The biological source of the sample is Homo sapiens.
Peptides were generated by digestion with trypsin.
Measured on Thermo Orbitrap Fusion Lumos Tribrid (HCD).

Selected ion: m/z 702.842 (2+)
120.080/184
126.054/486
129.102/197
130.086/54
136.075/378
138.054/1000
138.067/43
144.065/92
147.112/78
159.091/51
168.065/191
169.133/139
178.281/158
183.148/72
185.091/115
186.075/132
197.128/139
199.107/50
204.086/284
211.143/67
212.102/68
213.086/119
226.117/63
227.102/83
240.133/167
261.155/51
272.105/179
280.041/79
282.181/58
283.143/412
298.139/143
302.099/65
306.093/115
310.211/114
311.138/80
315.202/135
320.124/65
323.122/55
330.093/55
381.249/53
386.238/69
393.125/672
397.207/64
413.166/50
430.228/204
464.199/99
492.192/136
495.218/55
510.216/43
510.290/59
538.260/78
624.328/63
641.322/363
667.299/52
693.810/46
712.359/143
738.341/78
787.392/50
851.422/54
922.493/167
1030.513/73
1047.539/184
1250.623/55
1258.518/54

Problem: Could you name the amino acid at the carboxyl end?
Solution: Lysine, written K.

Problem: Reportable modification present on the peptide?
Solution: No, there is none to report.

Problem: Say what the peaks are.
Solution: F immonium = 120.080; y1-H2O = 129.102; y1-NH3 = 130.086; Y immonium = 136.075; y1 = 147.112; internal PLA = 282.181; a2 = 283.143; b2 = 311.138; internal FGD = 320.124; internal DPLA = 397.207; y4 = 430.228; internal PNPAD = 495.218; y6 = 641.322; y7 = 712.359; y9 = 922.493

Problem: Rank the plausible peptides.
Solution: YFGDPLAPNPADK (99%)